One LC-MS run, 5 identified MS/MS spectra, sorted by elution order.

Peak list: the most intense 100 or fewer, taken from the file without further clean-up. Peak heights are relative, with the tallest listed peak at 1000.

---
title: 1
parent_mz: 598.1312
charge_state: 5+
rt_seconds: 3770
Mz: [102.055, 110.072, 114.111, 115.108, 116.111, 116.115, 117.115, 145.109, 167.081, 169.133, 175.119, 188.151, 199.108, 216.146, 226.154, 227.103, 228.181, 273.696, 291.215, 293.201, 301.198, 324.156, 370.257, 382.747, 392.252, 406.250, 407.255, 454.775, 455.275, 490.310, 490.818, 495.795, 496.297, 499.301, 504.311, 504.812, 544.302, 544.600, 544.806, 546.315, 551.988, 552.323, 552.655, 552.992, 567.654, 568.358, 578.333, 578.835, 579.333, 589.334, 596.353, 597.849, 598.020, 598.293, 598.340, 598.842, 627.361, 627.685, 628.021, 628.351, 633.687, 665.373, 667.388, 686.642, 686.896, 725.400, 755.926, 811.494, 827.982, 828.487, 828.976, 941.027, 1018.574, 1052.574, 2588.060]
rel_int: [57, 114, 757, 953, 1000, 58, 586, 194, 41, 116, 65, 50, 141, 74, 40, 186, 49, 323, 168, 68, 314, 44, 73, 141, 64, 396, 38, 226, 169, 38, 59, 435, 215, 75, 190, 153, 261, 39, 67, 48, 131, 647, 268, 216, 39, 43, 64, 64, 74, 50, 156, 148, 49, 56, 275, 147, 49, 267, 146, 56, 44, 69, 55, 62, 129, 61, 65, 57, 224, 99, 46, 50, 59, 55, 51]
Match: (itraq4)-APK(itraq4)PEPVPEPK(itraq4)EPS(ph)PEK(itraq4)NSK(itraq4) picked at isotope +1
Probability correct: 0.90
Runners-up: nothing close
Modifications: an iTRAQ 4-plex tag on the N-terminus, an iTRAQ 4-plex tag on K3, an iTRAQ 4-plex tag on K11, phosphorylation on S14, an iTRAQ 4-plex tag on K17 and an iTRAQ 4-plex tag on K20
Chemical formula: C117[13C]15H218N30[15N]5O40P
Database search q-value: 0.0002
Fragment annotation:
m/z 291.215: y1+
m/z 382.747: y4++
m/z 495.795: y6++
m/z 216.146: b1+
m/z 293.201: b3++
m/z 811.494: b5+
m/z 406.250: b5++
m/z 454.775: b6++
m/z 504.311: b7++
m/z 827.982: y11-H3PO4++
m/z 941.027: y13-H3PO4++
m/z 188.151: a1+
m/z 578.333: precursor-H3PO4^5
m/z 324.156: int(PEP)
m/z 499.301: int(K(itraq4)PE)
m/z 596.353: int(PK(itraq4)PE)
m/z 725.400: int(PEPK(itraq4)E)
m/z 102.055: Imm-E
m/z 145.109: cleaved tag
m/z 114.111: tag reporter
m/z 115.108: tag reporter
m/z 116.111: tag reporter
m/z 116.115: tag reporter
m/z 117.115: tag reporter
m/z 455.275: b6++ iso1
m/z 496.297: y6++ iso1
m/z 504.812: b7++ iso1
m/z 828.487: y11-H3PO4++ iso1

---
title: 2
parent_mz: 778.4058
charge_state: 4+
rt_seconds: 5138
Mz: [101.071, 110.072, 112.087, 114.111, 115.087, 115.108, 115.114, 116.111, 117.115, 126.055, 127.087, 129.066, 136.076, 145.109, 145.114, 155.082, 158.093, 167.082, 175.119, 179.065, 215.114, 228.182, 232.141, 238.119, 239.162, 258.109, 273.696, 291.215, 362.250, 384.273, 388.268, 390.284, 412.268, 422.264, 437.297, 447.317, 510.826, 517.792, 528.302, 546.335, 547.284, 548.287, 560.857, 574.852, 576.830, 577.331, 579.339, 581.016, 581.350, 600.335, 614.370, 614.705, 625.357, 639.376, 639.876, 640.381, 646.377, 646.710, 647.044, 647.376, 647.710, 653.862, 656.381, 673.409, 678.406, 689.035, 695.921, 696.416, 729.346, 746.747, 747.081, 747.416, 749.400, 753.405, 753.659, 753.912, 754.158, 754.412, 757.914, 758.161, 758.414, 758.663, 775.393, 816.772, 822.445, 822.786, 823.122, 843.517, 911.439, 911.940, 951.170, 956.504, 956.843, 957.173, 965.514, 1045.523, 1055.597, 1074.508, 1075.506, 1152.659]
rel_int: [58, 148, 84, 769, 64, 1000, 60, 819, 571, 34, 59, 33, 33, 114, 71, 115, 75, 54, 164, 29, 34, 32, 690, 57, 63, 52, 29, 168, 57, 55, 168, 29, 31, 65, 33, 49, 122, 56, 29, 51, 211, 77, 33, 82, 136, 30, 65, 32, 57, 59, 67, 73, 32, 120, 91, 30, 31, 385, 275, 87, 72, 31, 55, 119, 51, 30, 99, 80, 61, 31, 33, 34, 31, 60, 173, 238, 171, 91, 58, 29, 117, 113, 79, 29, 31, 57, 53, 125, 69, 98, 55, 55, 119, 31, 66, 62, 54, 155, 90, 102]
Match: (itraq4)-K(itraq4)TK(itraq4)TEQELPRPQS(ph)PSDLDSLDGR picked at isotope +1
Probability correct: 0.95
Runners-up: nothing close
Modifications: an iTRAQ 4-plex tag on the N-terminus, an iTRAQ 4-plex tag on K1, an iTRAQ 4-plex tag on K3 and phosphorylation on S13
Chemical formula: C120[13C]9H218N36[15N]3O47P
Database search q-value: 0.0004
Fragment annotation:
m/z 175.119: y1+
m/z 232.141: y2+
m/z 547.284: y5+
m/z 775.393: y7+
m/z 1074.508: y10+
m/z 510.826: b5++
m/z 574.852: b6++
m/z 639.376: b7++
m/z 695.921: b8++
m/z 581.016: b11+++
m/z 816.772: b17+++
m/z 158.093: y1-NH3+
m/z 215.114: y2-NH3+
m/z 437.297: b4-H2O++
m/z 753.659: precursor-H3PO4++++
m/z 101.071: Imm-Q
m/z 112.087: Imm-R-NH3
m/z 145.109: cleaved tag
m/z 114.111: tag reporter
m/z 115.108: tag reporter
m/z 115.114: tag reporter
m/z 116.111: tag reporter
m/z 117.115: tag reporter
m/z 548.287: y5+ iso1
m/z 581.350: b11+++ iso1
m/z 639.876: b7++ iso1
m/z 640.381: b7++ iso2
m/z 696.416: b8++ iso1
m/z 753.912: precursor-H3PO4++++ iso1
m/z 754.158: precursor-H3PO4++++ iso2
m/z 754.412: precursor-H3PO4++++ iso3
m/z 1075.506: y10+ iso1

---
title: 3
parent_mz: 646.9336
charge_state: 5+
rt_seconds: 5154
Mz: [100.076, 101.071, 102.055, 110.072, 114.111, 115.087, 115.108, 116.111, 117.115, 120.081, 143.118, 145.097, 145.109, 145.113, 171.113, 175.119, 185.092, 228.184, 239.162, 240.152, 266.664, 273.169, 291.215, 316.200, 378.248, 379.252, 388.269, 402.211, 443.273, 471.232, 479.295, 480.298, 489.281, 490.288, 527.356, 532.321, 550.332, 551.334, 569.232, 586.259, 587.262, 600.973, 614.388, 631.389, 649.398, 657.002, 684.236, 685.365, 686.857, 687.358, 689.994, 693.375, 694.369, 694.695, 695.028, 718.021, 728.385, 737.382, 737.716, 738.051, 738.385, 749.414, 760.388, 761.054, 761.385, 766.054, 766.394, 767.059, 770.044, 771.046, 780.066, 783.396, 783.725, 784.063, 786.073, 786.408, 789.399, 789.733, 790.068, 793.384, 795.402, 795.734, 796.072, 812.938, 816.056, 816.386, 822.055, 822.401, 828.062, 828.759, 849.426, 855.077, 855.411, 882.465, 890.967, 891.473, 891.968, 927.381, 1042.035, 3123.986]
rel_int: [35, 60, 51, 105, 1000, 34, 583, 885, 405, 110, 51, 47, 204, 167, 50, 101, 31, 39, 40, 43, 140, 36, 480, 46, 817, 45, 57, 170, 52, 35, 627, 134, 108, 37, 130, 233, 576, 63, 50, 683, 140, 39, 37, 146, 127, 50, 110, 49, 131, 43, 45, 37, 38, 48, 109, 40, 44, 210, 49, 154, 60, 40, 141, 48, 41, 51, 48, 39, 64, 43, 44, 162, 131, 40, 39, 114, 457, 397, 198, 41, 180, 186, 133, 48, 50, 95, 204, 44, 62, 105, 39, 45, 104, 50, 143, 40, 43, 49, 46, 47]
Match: (itraq4)-QES(ph)DPEDDDVK(itraq4)K(itraq4)PALQSSVVATSK(itraq4) picked at isotope +1
Probability correct: 0.95
Runners-up: nothing close
Modifications: an iTRAQ 4-plex tag on the N-terminus, phosphorylation on S3, an iTRAQ 4-plex tag on K11, an iTRAQ 4-plex tag on K12 and an iTRAQ 4-plex tag on K24
Chemical formula: C123[13C]12H226N33[15N]4O51P
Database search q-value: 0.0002
Fragment annotation:
m/z 291.215: y1+
m/z 378.248: y2+
m/z 479.295: y3+
m/z 240.152: y3++
m/z 550.332: y4+
m/z 649.398: y5+
m/z 273.169: b1+
m/z 402.211: b2+
m/z 684.236: b4+
m/z 770.044: b16+++
m/z 828.062: b18+++
m/z 532.321: y4-H2O+
m/z 266.664: y4-H2O++
m/z 631.389: y5-H2O+
m/z 316.200: y5-H2O++
m/z 471.232: b3-H3PO4+
m/z 586.259: b4-H3PO4+
m/z 927.381: b7-H3PO4+
m/z 143.118: int(VA-CO)
m/z 171.113: int(VA)
m/z 101.071: Imm-Q
m/z 102.055: Imm-E
m/z 145.109: cleaved tag
m/z 114.111: tag reporter
m/z 115.108: tag reporter
m/z 116.111: tag reporter
m/z 117.115: tag reporter
m/z 379.252: y2+ iso1
m/z 480.298: y3+ iso1
m/z 551.334: y4+ iso1
m/z 587.262: b4-H3PO4+ iso1

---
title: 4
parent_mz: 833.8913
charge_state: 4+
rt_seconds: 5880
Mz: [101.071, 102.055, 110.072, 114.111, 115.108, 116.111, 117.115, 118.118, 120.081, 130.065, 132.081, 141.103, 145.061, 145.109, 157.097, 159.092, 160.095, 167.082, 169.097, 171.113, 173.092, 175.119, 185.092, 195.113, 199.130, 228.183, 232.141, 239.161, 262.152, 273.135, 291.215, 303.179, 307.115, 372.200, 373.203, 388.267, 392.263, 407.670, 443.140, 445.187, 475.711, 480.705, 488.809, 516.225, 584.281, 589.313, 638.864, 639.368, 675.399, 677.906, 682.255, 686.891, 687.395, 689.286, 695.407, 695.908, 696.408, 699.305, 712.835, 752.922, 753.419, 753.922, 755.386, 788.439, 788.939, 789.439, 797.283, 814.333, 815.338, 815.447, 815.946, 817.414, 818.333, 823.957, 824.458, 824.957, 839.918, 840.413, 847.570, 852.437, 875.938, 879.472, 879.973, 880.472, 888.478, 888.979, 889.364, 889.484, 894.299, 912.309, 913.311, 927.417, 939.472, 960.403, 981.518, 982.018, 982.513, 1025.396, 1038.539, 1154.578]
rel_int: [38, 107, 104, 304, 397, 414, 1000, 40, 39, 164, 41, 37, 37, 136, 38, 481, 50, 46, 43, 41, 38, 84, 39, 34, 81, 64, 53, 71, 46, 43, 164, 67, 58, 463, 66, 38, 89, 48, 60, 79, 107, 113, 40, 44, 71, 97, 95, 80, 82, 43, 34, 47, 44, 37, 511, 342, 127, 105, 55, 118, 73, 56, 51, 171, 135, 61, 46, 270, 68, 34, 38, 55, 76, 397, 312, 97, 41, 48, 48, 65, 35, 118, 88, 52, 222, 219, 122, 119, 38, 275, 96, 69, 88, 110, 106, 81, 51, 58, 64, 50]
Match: (itraq4)-SAS(ph)PDDDLGSSNWEAADLGNEERK(itraq4)QK(itraq4) picked at isotope +1
Probability correct: 0.95
Runners-up: nothing close
Modifications: an iTRAQ 4-plex tag on the N-terminus, phosphorylation on S3, an iTRAQ 4-plex tag on K24 and an iTRAQ 4-plex tag on K26
Chemical formula: C127[13C]9H216N38[15N]3O54P
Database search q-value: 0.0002
Fragment annotation:
m/z 291.215: y1+
m/z 847.570: y4+
m/z 488.809: y5++
m/z 638.864: y8++
m/z 695.407: y9++
m/z 752.922: y10++
m/z 788.439: y11++
m/z 823.957: y12++
m/z 888.478: y13++
m/z 981.518: y14++
m/z 1038.539: y15++
m/z 232.141: b1+
m/z 303.179: b2+
m/z 682.255: b5+
m/z 797.283: b6+
m/z 912.309: b7+
m/z 1025.396: b8+
m/z 686.891: y9-NH3++
m/z 815.447: y12-NH3++
m/z 879.472: y13-H2O++
m/z 372.200: b3-H3PO4+
m/z 584.281: b5-H3PO4+
m/z 699.305: b6-H3PO4+
m/z 814.333: b7-H3PO4+
m/z 894.299: b7-H2O+
m/z 927.417: b8-H3PO4+
m/z 145.061: int(GS)
m/z 171.113: int(LG)
m/z 443.140: int(PDDD)
m/z 687.395: int(EERK(itraq4))
m/z 101.071: Imm-Q
m/z 102.055: Imm-E
m/z 159.092: Imm-W
m/z 145.109: cleaved tag
m/z 114.111: tag reporter
m/z 115.108: tag reporter
m/z 116.111: tag reporter
m/z 117.115: tag reporter
m/z 118.118: tag reporter iso1
m/z 160.095: Imm-W iso1
m/z 373.203: b3-H3PO4+ iso1
m/z 639.368: y8++ iso1
m/z 695.908: y9++ iso1
m/z 696.408: y9++ iso2
m/z 753.419: y10++ iso1
m/z 753.922: y10++ iso2
m/z 788.939: y11++ iso1
m/z 789.439: y11++ iso2
m/z 815.338: b7-H3PO4+ iso1
m/z 815.946: y12-NH3++ iso1
m/z 824.458: y12++ iso1
m/z 824.957: y12++ iso2
m/z 879.973: y13-H2O++ iso1
m/z 880.472: y13-H2O++ iso2
m/z 888.979: y13++ iso1
m/z 889.484: y13++ iso2
m/z 913.311: b7+ iso1
m/z 982.018: y14++ iso1
m/z 982.513: y14++ iso2

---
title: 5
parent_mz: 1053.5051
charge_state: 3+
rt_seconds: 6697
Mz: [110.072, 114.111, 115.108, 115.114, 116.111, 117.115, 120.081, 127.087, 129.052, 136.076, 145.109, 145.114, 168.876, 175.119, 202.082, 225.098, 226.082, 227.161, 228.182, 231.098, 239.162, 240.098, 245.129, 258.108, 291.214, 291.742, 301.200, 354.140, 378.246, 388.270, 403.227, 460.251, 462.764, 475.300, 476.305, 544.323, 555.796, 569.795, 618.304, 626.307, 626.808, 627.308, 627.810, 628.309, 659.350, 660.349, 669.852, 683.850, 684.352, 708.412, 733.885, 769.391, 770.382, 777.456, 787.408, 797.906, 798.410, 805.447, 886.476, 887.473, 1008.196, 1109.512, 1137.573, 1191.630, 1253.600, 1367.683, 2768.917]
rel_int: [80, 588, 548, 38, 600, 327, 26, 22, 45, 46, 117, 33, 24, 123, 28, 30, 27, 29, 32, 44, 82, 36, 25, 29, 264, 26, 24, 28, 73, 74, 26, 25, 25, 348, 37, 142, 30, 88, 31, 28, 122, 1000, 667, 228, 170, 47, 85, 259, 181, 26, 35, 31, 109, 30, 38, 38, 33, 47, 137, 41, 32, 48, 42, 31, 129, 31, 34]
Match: (itraq4)-MQK(itraq4)EFGEDLVEQNSSYVQDS(ph)PSK(itraq4) picked at isotope +1
Probability correct: 0.98
Runners-up: nothing close
Modifications: an iTRAQ 4-plex tag on the N-terminus, an iTRAQ 4-plex tag on K3, phosphorylation on S20 and an iTRAQ 4-plex tag on K23
Chemical formula: C124[13C]9H210N32[15N]3O49PS
Fragment annotation:
m/z 291.214: y1+
m/z 378.246: y2+
m/z 475.300: y3+
m/z 805.447: b4+
m/z 403.227: b4++
m/z 569.795: b7++
m/z 1253.600: b8+
m/z 627.308: b8++
m/z 683.850: b9++
m/z 797.906: b11++
m/z 544.323: y4-H3PO4+
m/z 659.350: y5-H3PO4+
m/z 787.408: y6-H3PO4+
m/z 886.476: y7-H3PO4+
m/z 618.304: b8-H2O++
m/z 777.456: a4+
m/z 202.082: int(NS)
m/z 240.098: int(EQ-H2O)
m/z 258.108: int(EQ)
m/z 120.081: Imm-F
m/z 136.076: Imm-Y
m/z 145.109: cleaved tag
m/z 114.111: tag reporter
m/z 115.108: tag reporter
m/z 115.114: tag reporter
m/z 116.111: tag reporter
m/z 117.115: tag reporter
m/z 476.305: y3+ iso1
m/z 627.810: b8++ iso1
m/z 628.309: b8++ iso2
m/z 660.349: y5-H3PO4+ iso1
m/z 684.352: b9++ iso1
m/z 798.410: b11++ iso1
m/z 887.473: y7-H3PO4+ iso1

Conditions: Organism of origin: Mus musculus. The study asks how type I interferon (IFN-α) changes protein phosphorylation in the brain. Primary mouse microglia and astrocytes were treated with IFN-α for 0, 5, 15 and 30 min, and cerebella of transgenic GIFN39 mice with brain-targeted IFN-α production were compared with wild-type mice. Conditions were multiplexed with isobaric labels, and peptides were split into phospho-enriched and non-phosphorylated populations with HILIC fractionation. Conditions of this sample: material: primary astrocytes; extract: singly phosphorylated peptides; fraction: 2. Digestion enzyme: trypsin. Recorded on Q Exactive.